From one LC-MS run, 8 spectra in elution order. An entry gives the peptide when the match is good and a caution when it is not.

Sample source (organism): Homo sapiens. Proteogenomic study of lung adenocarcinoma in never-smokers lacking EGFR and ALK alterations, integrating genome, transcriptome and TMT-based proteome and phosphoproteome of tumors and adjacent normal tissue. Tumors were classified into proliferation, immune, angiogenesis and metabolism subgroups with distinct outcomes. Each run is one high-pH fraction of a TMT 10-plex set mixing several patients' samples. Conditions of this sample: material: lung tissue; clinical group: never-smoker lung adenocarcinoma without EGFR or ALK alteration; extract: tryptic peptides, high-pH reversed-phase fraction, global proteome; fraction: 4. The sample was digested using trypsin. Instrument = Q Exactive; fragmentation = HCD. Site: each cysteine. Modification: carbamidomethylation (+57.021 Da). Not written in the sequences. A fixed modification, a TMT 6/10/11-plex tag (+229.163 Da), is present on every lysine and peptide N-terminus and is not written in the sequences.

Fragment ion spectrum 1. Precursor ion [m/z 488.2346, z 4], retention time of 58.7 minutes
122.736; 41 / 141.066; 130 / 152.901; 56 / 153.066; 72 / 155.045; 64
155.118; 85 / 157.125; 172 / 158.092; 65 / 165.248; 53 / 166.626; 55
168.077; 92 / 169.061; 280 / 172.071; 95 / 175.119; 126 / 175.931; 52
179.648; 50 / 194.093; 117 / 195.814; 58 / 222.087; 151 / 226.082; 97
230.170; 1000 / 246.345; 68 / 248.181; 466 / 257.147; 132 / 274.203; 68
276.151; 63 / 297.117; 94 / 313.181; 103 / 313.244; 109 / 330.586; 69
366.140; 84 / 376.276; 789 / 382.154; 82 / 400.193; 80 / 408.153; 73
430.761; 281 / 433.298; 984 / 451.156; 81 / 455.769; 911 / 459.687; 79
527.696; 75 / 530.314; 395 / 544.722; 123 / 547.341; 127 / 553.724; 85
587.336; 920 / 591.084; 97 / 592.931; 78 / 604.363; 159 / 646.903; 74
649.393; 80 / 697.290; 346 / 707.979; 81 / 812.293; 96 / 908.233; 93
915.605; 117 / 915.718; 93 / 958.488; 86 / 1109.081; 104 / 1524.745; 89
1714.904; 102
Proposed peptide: no peptide assigned

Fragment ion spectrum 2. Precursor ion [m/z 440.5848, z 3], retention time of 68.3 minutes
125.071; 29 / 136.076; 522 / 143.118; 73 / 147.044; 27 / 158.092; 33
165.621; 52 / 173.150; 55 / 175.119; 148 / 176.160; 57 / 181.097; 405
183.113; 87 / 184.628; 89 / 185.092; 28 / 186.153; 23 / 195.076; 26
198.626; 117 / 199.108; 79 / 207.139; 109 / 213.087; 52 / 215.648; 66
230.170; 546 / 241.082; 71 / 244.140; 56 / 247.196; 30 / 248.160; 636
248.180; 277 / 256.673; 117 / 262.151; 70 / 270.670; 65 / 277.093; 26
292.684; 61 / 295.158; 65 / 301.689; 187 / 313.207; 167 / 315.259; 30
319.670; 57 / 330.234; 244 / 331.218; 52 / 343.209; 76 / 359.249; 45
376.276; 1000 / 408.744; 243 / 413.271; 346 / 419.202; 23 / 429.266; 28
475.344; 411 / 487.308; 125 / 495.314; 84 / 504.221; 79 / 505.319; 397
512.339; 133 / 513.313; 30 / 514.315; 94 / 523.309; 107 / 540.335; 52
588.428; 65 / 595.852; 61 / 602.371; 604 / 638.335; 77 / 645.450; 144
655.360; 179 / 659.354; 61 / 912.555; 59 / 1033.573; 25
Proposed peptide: no confident match

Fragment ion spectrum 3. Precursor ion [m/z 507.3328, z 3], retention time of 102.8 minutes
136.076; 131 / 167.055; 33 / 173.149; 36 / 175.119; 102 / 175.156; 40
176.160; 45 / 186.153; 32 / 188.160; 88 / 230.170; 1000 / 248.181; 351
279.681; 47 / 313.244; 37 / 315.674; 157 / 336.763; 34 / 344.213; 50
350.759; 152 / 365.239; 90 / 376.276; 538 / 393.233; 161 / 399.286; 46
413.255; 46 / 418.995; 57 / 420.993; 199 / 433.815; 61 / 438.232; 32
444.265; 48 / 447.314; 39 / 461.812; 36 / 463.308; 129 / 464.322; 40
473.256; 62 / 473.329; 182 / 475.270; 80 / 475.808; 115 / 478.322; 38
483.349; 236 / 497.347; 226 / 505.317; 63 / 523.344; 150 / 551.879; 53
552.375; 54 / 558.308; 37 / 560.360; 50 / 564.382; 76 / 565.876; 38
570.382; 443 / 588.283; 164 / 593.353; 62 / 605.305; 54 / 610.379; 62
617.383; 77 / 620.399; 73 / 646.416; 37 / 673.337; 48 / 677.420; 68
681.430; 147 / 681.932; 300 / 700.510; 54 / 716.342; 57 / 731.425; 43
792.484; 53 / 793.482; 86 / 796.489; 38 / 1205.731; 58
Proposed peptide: YLSKPPK
Reliability: 0.80
Peak labels: y1+ 376.28, y2+ 473.33, y3+ 570.38, y4++ 464.32, y6++ 564.38, b1+ 393.23, b3+ 593.35, b4++ 475.81, y3-H2O+ 552.38, a1+ 365.24, a2+ 478.32, Y immonium 136.08, tag ion 230.17

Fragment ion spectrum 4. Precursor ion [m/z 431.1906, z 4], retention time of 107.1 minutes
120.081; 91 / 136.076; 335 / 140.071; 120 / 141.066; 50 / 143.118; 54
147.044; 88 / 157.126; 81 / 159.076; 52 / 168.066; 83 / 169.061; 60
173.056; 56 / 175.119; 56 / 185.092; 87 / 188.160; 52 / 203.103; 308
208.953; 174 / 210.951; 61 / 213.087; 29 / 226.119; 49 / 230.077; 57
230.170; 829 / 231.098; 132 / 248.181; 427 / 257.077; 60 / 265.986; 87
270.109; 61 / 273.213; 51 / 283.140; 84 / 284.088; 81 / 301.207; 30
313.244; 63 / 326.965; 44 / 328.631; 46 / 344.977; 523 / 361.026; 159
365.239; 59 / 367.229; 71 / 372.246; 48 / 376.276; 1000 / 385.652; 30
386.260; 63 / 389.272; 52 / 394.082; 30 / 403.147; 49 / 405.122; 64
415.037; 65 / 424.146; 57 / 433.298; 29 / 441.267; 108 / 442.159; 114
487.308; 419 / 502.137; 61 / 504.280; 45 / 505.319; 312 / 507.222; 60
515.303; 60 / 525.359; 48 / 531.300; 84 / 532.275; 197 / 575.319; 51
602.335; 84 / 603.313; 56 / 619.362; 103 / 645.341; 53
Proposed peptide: no confident match

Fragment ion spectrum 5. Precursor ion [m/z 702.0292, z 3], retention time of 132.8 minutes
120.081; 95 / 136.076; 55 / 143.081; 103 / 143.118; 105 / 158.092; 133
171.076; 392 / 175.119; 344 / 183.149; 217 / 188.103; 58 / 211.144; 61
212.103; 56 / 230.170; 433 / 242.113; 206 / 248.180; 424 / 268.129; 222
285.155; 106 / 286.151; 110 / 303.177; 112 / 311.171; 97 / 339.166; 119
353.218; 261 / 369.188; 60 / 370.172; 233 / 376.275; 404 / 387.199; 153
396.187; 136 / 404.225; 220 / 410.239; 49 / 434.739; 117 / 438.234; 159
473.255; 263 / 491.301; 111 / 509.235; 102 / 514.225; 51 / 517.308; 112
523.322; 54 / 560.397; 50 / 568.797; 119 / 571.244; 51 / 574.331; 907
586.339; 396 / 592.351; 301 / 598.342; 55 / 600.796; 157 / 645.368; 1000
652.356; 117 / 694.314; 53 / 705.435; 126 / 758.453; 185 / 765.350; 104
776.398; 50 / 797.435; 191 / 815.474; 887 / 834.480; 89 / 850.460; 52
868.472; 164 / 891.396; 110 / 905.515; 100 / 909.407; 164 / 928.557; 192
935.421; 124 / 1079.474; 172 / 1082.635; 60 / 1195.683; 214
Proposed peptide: unassigned

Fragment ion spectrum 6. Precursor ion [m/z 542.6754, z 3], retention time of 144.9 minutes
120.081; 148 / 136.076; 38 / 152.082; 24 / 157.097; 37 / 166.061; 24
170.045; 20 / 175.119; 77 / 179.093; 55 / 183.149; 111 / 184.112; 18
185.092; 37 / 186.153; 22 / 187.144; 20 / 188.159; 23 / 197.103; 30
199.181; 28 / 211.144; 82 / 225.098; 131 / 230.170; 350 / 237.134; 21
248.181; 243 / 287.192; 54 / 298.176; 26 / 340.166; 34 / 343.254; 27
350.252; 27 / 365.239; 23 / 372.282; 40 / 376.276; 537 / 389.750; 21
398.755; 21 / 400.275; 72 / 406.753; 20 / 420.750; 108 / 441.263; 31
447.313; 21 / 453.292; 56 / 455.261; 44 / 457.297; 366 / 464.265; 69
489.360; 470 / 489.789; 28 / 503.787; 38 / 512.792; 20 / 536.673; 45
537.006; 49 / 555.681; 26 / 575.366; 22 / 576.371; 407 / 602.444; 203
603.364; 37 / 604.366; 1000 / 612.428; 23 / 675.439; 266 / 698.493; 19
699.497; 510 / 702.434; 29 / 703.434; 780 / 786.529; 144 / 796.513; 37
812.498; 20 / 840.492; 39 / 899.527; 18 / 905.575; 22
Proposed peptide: GLGFVHSPLLK
Reliability: 0.98
Mods: only the fixed ones
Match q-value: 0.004
Organism: Homo sapiens
Order not shown by the fragments: none
Peak labels: y1+ 376.28, y2+ 489.36, y3+ 602.44, y4+ 699.50, y4++ 350.25, y5+ 786.53, b1+ 287.19, b2+ 400.28, b3+ 457.30, b4+ 604.37, b5+ 703.43, b6+ 840.49, b6++ 420.75, b7++ 464.27, b8++ 512.79, y6-H2O+ 905.58, y6-H2O++ 453.29, b7-H2O++ 455.26, b8-H2O++ 503.79, a2+ 372.28, a4+ 576.37, a5+ 675.44, a6+ 812.50, p-H2O+++ 536.67, p-NH3+++ 537.01, int(SP-CO) 157.10, int(PL-CO) 183.15, int(SP) 185.09, int(HS-CO) 197.10, int(PL) 211.14, int(HS) 225.10, int(VH) 237.13, int(SPL) 298.18, F immonium 120.08, tag ion 230.17

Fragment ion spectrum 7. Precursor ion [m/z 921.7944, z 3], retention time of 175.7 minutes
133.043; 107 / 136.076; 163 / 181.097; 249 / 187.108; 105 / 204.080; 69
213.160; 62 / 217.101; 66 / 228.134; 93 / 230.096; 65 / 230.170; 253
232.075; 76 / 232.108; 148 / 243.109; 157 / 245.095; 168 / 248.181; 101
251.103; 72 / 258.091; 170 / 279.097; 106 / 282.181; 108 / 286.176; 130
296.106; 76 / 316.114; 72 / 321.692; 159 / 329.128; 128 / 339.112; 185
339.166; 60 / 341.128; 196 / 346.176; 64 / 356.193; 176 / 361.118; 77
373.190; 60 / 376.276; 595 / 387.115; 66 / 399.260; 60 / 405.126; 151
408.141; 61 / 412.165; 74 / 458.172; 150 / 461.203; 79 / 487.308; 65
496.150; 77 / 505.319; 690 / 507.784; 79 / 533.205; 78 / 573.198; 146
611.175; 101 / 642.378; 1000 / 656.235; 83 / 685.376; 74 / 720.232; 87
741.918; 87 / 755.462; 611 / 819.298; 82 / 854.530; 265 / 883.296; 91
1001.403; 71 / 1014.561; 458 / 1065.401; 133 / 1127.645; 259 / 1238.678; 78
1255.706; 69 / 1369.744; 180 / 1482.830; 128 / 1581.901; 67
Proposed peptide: no peptide assigned

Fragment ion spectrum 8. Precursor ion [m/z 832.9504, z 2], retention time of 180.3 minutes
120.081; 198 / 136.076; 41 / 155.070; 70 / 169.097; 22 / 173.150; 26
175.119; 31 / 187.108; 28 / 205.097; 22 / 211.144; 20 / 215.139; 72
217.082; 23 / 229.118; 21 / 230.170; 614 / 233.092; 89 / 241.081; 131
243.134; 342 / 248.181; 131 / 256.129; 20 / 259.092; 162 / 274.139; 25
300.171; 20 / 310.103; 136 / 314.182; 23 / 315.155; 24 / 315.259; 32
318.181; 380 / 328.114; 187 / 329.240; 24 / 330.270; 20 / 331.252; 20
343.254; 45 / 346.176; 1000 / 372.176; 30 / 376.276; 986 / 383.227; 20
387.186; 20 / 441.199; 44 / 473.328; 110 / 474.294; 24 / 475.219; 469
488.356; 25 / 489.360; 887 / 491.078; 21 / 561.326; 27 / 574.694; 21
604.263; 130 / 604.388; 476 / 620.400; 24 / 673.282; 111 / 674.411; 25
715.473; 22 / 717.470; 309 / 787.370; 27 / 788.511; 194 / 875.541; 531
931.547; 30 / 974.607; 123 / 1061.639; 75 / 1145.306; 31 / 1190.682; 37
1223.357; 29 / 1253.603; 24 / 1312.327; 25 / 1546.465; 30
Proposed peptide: unassigned